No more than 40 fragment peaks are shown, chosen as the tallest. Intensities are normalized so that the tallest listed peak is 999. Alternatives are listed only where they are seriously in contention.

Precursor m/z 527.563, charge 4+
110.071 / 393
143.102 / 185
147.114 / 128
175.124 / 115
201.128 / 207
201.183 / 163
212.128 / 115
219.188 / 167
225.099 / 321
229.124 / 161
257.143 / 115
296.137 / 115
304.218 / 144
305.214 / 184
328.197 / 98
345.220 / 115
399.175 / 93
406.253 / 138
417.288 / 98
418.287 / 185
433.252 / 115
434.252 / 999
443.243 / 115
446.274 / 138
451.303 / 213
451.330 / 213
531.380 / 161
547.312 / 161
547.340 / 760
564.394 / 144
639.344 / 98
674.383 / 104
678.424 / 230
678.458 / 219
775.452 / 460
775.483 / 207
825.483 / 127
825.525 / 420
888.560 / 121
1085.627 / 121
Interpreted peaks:
mz,ion
110.071,imm H
225.099,internal SH
296.137,internal ASH
305.214,cleaved tag
399.175,internal HFN
406.253,a(1)
434.252,b(1)
547.340,b(2)
564.394,y(2)
678.458,y(3)
775.452,b(4)
825.525,y(4)
Rank 1: (+304.21)-ELLDLVASHFNLK(+304.21)
Conf.: 0.99
Lower-ranked matches: n/a
PTMs: an iTRAQ 8-plex tag on the N-terminus and an iTRAQ 8-plex tag on K13; Elemental formula: C83[13C]14H159N23[15N]2O26; Explained intensity: 51%; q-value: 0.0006; Order not shown by the fragments: L3-D4, L5-H9, L12-K13

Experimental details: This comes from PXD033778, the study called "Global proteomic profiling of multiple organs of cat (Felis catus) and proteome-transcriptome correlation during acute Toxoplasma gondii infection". The specimen is from Felis catus. The sample: time: 7 days post-infection. Digestion was done with trypsin. Data were collected on TripleTOF 5600.